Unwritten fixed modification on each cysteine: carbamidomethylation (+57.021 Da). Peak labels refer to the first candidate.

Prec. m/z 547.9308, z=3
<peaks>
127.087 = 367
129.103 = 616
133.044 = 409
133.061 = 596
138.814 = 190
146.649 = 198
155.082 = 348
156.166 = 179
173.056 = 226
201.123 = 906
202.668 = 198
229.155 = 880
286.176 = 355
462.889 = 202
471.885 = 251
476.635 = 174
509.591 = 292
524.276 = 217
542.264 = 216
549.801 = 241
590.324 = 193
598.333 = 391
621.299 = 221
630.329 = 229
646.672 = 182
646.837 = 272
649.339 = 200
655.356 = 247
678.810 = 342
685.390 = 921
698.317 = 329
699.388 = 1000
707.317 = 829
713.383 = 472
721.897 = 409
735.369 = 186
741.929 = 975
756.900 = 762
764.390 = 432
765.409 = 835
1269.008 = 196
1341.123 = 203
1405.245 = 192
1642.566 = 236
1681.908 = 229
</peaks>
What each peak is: 229.16 y2 | 286.18 y3 | 598.33 y10^2+ | 655.36 y11^2+ | 735.37 y12^2+ | 509.59 y13^3+ | 173.06 b2 | 678.81 b11^2+ | 707.32 b12^2+ | 646.84 y11-17^2+ | 698.32 b12-18^2+ | 133.04 imm(C(cam))
Candidate peptides:
  DGCNVKYRPEHGPL, highly likely
Bonds covered: 6 of 13; Protein: Large ribosomal subunit protein uL16 (LOC113504531, A0A7E5WQP8); Taxon: Trichoplusia ni; Precursor neutral mass: 1640.771 Da; Residues whose order the peaks leave open: V5-H11, P13-L14

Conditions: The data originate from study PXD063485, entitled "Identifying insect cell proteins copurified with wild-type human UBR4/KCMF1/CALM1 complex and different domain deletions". The sample was sourced from Trichoplusia ni. Proteins were digested with Asp-N. Spectra were recorded on Orbitrap Exploris 480 using HCD fragmentation.